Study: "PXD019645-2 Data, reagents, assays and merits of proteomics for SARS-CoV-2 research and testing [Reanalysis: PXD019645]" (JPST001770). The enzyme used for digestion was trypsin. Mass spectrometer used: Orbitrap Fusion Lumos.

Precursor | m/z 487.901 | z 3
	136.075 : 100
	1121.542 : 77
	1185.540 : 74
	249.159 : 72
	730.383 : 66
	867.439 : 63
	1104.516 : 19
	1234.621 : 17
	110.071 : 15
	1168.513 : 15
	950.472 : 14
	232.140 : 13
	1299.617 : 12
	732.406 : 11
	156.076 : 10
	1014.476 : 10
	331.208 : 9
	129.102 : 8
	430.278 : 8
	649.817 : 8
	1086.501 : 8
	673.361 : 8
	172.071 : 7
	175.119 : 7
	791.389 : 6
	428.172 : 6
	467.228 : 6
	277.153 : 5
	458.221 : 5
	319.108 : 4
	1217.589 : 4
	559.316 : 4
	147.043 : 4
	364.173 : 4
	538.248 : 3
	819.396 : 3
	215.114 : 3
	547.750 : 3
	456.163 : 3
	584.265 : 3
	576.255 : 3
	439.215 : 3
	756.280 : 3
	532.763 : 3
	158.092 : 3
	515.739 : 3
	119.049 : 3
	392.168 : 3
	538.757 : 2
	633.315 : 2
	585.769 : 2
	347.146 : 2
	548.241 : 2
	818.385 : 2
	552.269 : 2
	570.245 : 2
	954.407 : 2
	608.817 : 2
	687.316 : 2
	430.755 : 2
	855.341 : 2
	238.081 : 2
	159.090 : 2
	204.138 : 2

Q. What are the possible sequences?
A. YIGNM[Oxidation]HGNEVVGR (near certain)

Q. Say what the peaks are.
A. 110.071: immonium H, 136.075: immonium Y, 158.092: y1-NH3, 172.071: int GN, 175.119: y1, 215.114: y2-NH3, 232.140: y2, 249.159: a2, 277.153: b2, 319.108: int GNM[Oxidation], 331.208: y3, 430.278: y4, 456.163: int GNM[Oxidation]H, 559.316: y5, 584.265: y11-H2O^2, 649.817: y12^2, 673.361: y6, 730.383: y7, 867.439: y8, 950.472: y9-CH4SO, 1014.476: y9, 1121.542: y11-CH4SO, 1168.513: y11-NH3, 1185.540: y11, 1234.621: y12-CH4SO